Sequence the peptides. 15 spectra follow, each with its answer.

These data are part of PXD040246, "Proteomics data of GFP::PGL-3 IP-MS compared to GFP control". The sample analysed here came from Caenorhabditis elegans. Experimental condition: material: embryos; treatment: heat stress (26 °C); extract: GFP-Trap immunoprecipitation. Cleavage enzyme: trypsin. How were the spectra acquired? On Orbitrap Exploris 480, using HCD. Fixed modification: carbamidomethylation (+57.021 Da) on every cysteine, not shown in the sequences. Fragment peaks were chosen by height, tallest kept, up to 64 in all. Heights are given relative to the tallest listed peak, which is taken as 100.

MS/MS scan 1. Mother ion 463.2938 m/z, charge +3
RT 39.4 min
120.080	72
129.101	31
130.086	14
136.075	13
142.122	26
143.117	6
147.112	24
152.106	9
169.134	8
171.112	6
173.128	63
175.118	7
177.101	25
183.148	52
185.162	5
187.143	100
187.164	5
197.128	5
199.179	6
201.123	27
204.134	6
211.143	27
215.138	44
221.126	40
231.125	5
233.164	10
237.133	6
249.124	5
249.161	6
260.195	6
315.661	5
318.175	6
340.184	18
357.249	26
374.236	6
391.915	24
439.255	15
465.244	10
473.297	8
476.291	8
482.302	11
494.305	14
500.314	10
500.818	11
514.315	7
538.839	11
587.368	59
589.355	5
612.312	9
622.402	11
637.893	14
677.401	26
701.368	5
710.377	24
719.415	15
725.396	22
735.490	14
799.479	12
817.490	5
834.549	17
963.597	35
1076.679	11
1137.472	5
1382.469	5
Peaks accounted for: 129.101 (y1-H2O); 130.086 (y1-NH3); 147.112 (y1); 187.143 (a2); 197.128 (b2-H2O); 215.138 (b2); 260.195 (y2); 340.184 (PLE internal); 357.249 (y3); 391.915 (y10 3+); 439.255 (PLEV internal); 473.297 (y8-H2O 2+); 482.302 (y8 2+); 494.305 (y4); 538.839 (y9 2+); 587.368 (y10 2+); 622.402 (y5); 637.893 (y11 2+); 735.490 (y6); 834.549 (y7); 963.597 (y8); 1076.679 (y9)
Peptide matches: {"ITPLEVLKHPIK": 0.99}

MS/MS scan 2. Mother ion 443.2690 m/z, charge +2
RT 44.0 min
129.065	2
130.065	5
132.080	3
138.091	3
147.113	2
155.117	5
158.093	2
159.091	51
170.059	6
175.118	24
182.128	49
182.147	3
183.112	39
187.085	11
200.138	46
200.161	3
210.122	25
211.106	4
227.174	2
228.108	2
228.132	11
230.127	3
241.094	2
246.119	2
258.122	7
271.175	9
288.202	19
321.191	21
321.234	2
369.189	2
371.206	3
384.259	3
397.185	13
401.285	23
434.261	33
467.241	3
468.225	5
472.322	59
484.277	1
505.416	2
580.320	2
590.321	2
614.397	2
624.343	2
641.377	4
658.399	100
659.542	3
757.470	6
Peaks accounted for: 158.093 (y1-NH3); 159.091 (imm(W)); 175.118 (y1); 200.138 (a2); 210.122 (b2-H2O); 211.106 (b2-NH3); 227.174 (IL internal); 228.132 (b2); 230.127 (WA-CO internal); 258.122 (WA internal); 271.175 (y2-NH3); 288.202 (y2); 321.191 (y5-NH3 2+); 371.206 (WAI internal); 384.259 (y3-NH3); 397.185 (b3-NH3); 401.285 (y3); 434.261 (precursor-H2O 2+); 467.241 (b4-H2O); 468.225 (b4-NH3); 472.322 (y4); 580.320 (b5-H2O); 641.377 (y5-NH3); 658.399 (y5); 757.470 (y6)
Peptide matches: {"QVWAILR": 0.99}

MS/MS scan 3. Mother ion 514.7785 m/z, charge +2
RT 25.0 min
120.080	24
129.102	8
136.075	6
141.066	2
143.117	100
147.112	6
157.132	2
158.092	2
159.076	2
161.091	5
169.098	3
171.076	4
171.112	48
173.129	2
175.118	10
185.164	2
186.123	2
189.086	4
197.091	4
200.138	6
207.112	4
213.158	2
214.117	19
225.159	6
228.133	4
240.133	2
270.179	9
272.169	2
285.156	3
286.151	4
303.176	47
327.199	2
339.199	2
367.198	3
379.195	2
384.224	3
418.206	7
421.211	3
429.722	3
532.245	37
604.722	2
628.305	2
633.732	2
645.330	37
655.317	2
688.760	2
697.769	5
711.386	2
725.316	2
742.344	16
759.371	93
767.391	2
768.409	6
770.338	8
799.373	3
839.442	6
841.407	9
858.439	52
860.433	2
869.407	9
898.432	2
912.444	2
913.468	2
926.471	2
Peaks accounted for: 143.117 (a2); 158.092 (y1-NH3); 171.112 (b2); 175.118 (y1); 185.164 (IV-CO internal); 186.123 (VN-CO internal); 200.138 (NL-CO internal); 213.158 (IV internal); 214.117 (VN internal); 228.133 (NL internal); 270.179 (b3); 286.151 (y2-NH3); 303.176 (y2); 327.199 (IVN internal); 367.198 (b4-NH3); 384.224 (b4); 418.206 (y3); 421.211 (y7-NH3 2+); 429.722 (y7 2+); 532.245 (y4); 628.305 (y5-NH3); 645.330 (y5); 742.344 (y6-NH3); 759.371 (y6); 841.407 (y7-NH3); 858.439 (y7)
Peptide matches: {"GIVNLNDQR": 0.99}

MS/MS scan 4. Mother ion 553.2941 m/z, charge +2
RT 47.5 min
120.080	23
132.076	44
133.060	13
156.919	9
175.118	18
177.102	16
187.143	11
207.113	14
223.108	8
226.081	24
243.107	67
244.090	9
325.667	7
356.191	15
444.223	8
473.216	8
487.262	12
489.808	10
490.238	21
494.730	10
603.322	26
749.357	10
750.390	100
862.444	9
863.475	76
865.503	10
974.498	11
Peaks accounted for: 120.080 (imm(F)); 175.118 (y1); 226.081 (b2-NH3); 243.107 (b2); 356.191 (b3); 473.216 (y3-NH3); 487.262 (y7-H2O 2+); 490.238 (y3); 603.322 (y4); 750.390 (y5); 863.475 (y6); 974.498 (y7-NH3)
Peptide matches: {"NQIFIWER": 0.99}

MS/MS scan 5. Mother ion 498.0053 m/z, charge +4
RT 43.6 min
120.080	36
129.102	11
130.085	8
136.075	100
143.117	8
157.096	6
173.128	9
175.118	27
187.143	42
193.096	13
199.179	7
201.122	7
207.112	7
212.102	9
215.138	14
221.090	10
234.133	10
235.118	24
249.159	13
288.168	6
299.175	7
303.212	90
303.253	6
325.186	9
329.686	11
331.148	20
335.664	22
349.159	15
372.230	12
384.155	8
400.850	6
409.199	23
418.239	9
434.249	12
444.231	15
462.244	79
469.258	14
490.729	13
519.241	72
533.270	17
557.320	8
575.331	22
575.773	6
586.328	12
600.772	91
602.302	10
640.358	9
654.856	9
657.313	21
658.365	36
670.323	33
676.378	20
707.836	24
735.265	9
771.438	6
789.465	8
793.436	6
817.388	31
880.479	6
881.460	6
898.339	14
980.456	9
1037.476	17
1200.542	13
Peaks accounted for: 120.080 (imm(F)); 136.075 (imm(Y)); 175.118 (y1); 187.143 (LT-CO internal); 193.096 (YG-CO internal); 212.102 (PN internal); 215.138 (LT internal); 221.090 (YG internal); 235.118 (b2); 288.168 (b5 2+); 303.212 (y2); 325.186 (PNI internal); 329.686 (b6-H2O 2+); 331.148 (b3-H2O); 335.664 (y5 2+); 349.159 (b3); 384.155 (YGY internal); 400.850 (y9 3+); 409.199 (y6 2+); 418.239 (y3); 434.249 (a4); 444.231 (b4-H2O); 462.244 (b4); 490.729 (y7 2+); 519.241 (y8 2+); 533.270 (y4); 557.320 (b5-H2O); 575.331 (b5); 600.772 (y9 2+); 657.313 (y10 2+); 658.365 (b6-H2O); 670.323 (y5); 676.378 (b6); 707.836 (y11 2+); 771.438 (b7-H2O); 789.465 (b7); 817.388 (y6); 980.456 (y7); 1037.476 (y8); 1200.542 (y9)
Peptide matches: {"HPNILTLYGYFHDDKR": 0.99}

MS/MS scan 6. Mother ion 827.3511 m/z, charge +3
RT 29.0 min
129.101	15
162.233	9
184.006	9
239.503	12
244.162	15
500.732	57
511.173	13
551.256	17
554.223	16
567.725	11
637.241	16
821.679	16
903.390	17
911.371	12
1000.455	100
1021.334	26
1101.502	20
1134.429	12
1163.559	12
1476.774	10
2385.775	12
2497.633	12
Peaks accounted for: 129.101 (y1-H2O); 244.162 (y2); 500.732 (y9 2+); 511.173 (b8 2+); 551.256 (y10 2+); 567.725 (b9 2+); 821.679 (precursor-NH3 3+); 903.390 (y8); 1000.455 (y9); 1021.334 (b8); 1101.502 (y10); 1134.429 (b9)
Peptide matches: {"VCDHCFDSLSSATPGQEESEPK": 0.90}

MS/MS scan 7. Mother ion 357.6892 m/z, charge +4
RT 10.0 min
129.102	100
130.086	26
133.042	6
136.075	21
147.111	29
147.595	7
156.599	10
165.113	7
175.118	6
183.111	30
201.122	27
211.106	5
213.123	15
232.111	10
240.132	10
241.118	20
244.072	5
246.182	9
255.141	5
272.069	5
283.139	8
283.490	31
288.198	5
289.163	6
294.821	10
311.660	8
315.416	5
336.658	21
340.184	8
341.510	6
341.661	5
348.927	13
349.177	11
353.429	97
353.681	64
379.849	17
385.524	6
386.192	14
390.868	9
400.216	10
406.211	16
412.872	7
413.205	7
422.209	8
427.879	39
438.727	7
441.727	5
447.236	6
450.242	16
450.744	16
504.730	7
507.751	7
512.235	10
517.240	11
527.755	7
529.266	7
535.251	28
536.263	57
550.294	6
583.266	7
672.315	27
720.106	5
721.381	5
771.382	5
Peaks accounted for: 129.102 (y1-H2O); 130.086 (y1-NH3); 133.042 (imm(C(cam))); 147.111 (y1); 240.132 (b2-H2O); 241.118 (b2-NH3); 246.182 (y2); 336.658 (y5 2+); 340.184 (b3-NH3); 341.510 (b9 3+); 353.429 (precursor-NH3 4+); 353.681 (precursor-NH3 4+ iso1); 386.192 (y6 2+); 390.868 (y10 3+); 400.216 (VGDK internal); 406.211 (y3); 427.879 (b11 3+); 438.727 (b8-NH3 2+); 441.727 (y7-NH3 2+); 450.242 (y7 2+); 450.744 (y7 2+ iso1); 507.751 (y8 2+); 512.235 (b5-NH3); 517.240 (y4-H2O); 527.755 (y9-NH3 2+); 529.266 (b5); 535.251 (y4); 536.263 (y9 2+); 583.266 (b10-NH3 2+); 672.315 (y5); 771.382 (y6)
Peptide matches: {"KEVGDKVHECVK": 0.99}

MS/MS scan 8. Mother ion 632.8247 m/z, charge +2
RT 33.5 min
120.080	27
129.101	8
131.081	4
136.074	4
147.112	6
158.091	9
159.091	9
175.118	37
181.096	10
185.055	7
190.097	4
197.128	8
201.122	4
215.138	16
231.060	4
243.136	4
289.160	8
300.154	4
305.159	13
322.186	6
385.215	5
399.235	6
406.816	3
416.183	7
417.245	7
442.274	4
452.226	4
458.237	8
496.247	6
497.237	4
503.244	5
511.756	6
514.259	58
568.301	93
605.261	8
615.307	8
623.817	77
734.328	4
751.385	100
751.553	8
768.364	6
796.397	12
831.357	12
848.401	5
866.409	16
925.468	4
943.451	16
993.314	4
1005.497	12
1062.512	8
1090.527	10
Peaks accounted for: 120.080 (imm(F)); 158.091 (y1-NH3); 175.118 (y1); 215.138 (a2); 243.136 (b2); 305.159 (y2-NH3); 322.186 (y2); 385.215 (IRD internal); 399.235 (b3); 452.226 (y3-NH3); 496.247 (b4-H2O); 497.237 (b4-NH3); 503.244 (y8-NH3 2+); 511.756 (y8 2+); 514.259 (b4); 568.301 (y9 2+); 623.817 (precursor-H2O 2+); 751.385 (y6); 796.397 (b7); 848.401 (y7-H2O); 866.409 (y7); 943.451 (b8); 1005.497 (y8-NH3); 1090.527 (b9)
Peptide matches: {"EIRDPNAFFR": 0.99}

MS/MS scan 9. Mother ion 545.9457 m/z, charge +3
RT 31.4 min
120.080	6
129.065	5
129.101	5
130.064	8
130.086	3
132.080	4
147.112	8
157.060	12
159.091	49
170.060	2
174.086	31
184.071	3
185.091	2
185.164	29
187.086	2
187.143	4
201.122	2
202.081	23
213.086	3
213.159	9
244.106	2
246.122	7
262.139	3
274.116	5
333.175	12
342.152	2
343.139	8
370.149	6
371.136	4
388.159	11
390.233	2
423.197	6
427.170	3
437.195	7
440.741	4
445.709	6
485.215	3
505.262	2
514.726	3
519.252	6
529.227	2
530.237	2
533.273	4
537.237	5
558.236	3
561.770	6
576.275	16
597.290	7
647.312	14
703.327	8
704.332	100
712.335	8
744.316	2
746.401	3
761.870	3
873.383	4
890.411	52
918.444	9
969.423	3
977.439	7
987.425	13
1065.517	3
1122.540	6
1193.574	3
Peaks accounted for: 120.080 (imm(F)); 129.101 (y1-H2O); 130.086 (y1-NH3); 147.112 (y1); 185.164 (a2); 213.159 (b2); 262.139 (y2); 390.233 (y3); 505.262 (y4); 561.770 (y10 2+); 597.290 (y11 2+); 703.327 (y13-H2O 2+); 712.335 (y13 2+); 746.401 (y6); 761.870 (y14 2+); 918.444 (y8); 1065.517 (y9); 1122.540 (y10); 1193.574 (y11)
Peptide matches: {"LVETAGFGDQLDKDK": 0.99}

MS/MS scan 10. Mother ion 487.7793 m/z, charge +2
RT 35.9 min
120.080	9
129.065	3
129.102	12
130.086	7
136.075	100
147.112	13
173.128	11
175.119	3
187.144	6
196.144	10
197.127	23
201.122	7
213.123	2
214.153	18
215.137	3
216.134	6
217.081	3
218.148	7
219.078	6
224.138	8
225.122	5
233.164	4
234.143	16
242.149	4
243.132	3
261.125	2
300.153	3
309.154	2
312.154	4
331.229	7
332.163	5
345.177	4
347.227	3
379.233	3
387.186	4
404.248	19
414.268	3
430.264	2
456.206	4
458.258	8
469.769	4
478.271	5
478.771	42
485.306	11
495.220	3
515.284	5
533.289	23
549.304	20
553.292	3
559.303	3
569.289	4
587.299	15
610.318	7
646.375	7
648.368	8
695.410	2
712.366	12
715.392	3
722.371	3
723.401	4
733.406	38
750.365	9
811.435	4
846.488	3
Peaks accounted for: 129.102 (y1-H2O); 130.086 (y1-NH3); 147.112 (y1); 173.128 (LS-CO internal); 201.122 (LS internal); 214.153 (a2); 215.137 (LE-CO internal); 216.134 (y2-H2O); 224.138 (b2-H2O); 225.122 (b2-NH3); 234.143 (y2); 242.149 (b2); 243.132 (LE internal); 300.153 (LEG internal); 312.154 (b3-NH3); 347.227 (y3); 387.186 (SLEG internal); 404.248 (y4); 478.771 (precursor-H2O 2+); 515.284 (y5-H2O); 533.289 (y5); 553.292 (b5-H2O); 610.318 (b6-H2O); 646.375 (y6); 715.392 (y7-H2O); 723.401 (b7-H2O); 733.406 (y7); 846.488 (y8)
Peptide matches: {"QLSLEGLSK": 0.99}

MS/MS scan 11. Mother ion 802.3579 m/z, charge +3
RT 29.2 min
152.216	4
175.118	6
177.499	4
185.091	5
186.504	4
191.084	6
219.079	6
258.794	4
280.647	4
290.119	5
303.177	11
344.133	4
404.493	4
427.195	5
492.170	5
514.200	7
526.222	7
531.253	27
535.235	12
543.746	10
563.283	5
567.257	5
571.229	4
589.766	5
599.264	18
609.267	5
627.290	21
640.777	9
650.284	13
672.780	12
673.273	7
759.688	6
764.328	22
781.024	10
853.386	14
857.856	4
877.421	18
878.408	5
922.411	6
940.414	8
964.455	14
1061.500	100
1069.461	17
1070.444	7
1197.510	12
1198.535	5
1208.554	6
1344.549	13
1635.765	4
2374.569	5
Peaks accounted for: 175.118 (y1); 185.091 (PS internal); 191.084 (a2); 219.079 (b2); 290.119 (b3); 303.177 (y2); 427.195 (b8 2+); 492.170 (SEQM(ox) internal); 514.200 (b5); 526.222 (b10-H2O 2+); 531.253 (y9 2+); 535.235 (b10 2+); 599.264 (b11 2+); 627.290 (b6); 650.284 (y5); 672.780 (b12 2+); 764.328 (y6); 781.024 (precursor-CH4SO 3+); 853.386 (b8); 877.421 (y7); 922.411 (b9-H2O); 940.414 (b9); 964.455 (y8); 1061.500 (y9); 1069.461 (b10); 1197.510 (b11); 1208.554 (y10); 1344.549 (b12)
Peptide matches: {"M(ox)AASHLPESEQM(ox)PSLNSMEQR": 0.99}

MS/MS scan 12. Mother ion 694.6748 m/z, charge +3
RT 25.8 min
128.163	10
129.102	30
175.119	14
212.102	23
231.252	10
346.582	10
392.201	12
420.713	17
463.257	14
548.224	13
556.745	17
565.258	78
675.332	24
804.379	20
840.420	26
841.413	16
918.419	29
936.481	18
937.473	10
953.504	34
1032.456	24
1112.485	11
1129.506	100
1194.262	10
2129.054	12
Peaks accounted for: 175.119 (y1); 212.102 (PN internal); 392.201 (b7 2+); 420.713 (b8 2+); 556.745 (y9-NH3 2+); 565.258 (y9 2+); 675.332 (y5); 804.379 (y6); 840.420 (b8); 918.419 (y7); 936.481 (b9-NH3); 953.504 (b9); 1032.456 (y8); 1112.485 (y9-NH3); 1129.506 (y9)
Peptide matches: {"LKTDPNNGLPNNEEELER": 0.90}

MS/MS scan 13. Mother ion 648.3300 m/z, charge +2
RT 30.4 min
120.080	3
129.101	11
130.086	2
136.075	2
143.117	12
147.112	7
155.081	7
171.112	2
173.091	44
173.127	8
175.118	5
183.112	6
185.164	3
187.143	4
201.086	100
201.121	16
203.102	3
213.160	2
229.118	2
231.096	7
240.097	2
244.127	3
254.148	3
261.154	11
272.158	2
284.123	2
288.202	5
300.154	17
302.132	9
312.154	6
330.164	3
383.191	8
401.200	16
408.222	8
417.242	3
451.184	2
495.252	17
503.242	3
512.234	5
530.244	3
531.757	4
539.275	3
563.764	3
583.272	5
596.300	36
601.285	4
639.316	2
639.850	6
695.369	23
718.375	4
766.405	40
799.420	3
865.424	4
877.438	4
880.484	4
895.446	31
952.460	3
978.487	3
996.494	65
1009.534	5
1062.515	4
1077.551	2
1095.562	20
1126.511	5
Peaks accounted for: 120.080 (imm(F)); 129.101 (y1-H2O); 130.086 (y1-NH3); 143.117 (AV-CO internal); 147.112 (y1); 171.112 (AV internal); 173.091 (a2); 173.127 (VT-CO internal); 183.112 (VT-H2O internal); 201.086 (b2); 201.121 (VT internal); 203.102 (TE-CO internal); 229.118 (EV internal); 231.096 (TE internal); 244.127 (y2-NH3); 261.154 (y2); 272.158 (a3); 284.123 (TEA-H2O internal); 300.154 (b3); 302.132 (TEA internal); 312.154 (EVT-H2O internal); 330.164 (EVT internal); 383.191 (b4-H2O); 401.200 (b4); 408.222 (y3); 495.252 (y4); 512.234 (b5-H2O); 530.244 (b5); 539.275 (y10-H2O 2+); 583.272 (b6-H2O); 596.300 (y5); 601.285 (b6); 639.316 (precursor-H2O 2+); 695.369 (y6); 766.405 (y7); 877.438 (y8-H2O); 895.446 (y8); 978.487 (y9-H2O); 996.494 (y9); 1077.551 (y10-H2O); 1095.562 (y10)
Peptide matches: {"AEVTEAVTSFNK": 0.99}

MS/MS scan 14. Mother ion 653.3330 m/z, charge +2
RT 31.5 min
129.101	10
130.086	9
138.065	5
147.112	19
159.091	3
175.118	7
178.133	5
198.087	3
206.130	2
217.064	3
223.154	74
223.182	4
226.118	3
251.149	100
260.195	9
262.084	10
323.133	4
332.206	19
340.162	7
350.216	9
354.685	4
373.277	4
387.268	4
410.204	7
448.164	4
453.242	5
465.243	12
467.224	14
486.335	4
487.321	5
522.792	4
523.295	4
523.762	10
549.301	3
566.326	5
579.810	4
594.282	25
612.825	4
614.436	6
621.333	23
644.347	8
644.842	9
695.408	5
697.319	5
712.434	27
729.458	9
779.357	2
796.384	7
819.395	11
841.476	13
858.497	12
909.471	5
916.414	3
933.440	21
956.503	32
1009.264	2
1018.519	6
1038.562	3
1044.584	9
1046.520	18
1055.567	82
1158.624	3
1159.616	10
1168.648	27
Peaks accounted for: 159.091 (imm(W)); 175.118 (y1); 198.087 (b2-CH4SO); 262.084 (b2); 387.268 (y3); 448.164 (b3); 486.335 (y4); 522.792 (y8 2+); 523.295 (y8 2+ iso1); 579.810 (y9 2+); 614.436 (y5); 621.333 (precursor-CH4SO 2+); 712.434 (y6-NH3); 729.458 (y6); 841.476 (y7-NH3); 858.497 (y7); 1044.584 (y8); 1158.624 (y9)
Peptide matches: {"M(ox)NWEDKVVIR": 0.90}

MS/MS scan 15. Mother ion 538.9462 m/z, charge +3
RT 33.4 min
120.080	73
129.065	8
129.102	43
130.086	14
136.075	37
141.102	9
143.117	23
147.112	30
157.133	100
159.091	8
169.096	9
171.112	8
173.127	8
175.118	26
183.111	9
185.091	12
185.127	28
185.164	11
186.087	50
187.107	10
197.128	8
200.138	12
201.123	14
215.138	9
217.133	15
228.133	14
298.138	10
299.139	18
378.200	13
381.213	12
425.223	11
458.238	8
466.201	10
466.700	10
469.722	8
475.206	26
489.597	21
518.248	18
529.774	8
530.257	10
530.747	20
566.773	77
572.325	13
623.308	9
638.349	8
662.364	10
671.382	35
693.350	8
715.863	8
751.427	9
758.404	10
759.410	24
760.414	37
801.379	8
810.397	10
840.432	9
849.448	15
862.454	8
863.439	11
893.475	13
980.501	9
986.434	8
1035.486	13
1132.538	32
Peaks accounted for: 120.080 (imm(F)); 129.102 (y1-H2O); 130.086 (y1-NH3); 136.075 (imm(Y)); 147.112 (y1); 157.133 (a2); 185.127 (b2); 469.722 (y7 2+); 518.248 (y8 2+); 566.773 (y9 2+); 623.308 (y10 2+); 715.863 (y12 2+); 801.379 (y6); 1035.486 (y8); 1132.538 (y9)
Peptide matches: {"AIANIPPHSYFQEK": 0.99}